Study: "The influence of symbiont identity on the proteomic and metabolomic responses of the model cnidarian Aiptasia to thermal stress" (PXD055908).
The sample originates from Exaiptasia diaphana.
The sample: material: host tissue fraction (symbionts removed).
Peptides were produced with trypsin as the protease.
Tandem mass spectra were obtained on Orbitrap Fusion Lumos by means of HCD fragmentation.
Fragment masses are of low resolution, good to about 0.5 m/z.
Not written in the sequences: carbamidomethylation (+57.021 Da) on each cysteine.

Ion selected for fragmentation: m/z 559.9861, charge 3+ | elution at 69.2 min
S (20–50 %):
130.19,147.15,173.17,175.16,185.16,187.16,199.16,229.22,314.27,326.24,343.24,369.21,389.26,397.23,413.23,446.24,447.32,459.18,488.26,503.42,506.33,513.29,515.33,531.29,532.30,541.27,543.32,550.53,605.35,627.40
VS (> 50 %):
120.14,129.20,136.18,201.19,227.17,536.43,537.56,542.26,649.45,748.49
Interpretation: ITQYVPEVVLFIEK (99%)
PTMs: none | Molecular formula: C81H128N16O22 | Monoisotopic mass: 1676.9389 Da | Error: -1.5 ppm | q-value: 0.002 | Species: Exaiptasia diaphana | Measured neutral mass: 1676.936 Da | Stretches of unproven order: I1-Q3, P6-V8, I12-E13
Fragment ions:
mz,ion
147.15,y1+
389.26,y3+
536.43,y4+
649.45,y5+
748.49,y6+
537.56,y9++
343.24,b3+
506.33,b4+
605.35,b5+
515.33,b9++
187.16,a2+
120.14,immonium F
136.18,immonium Y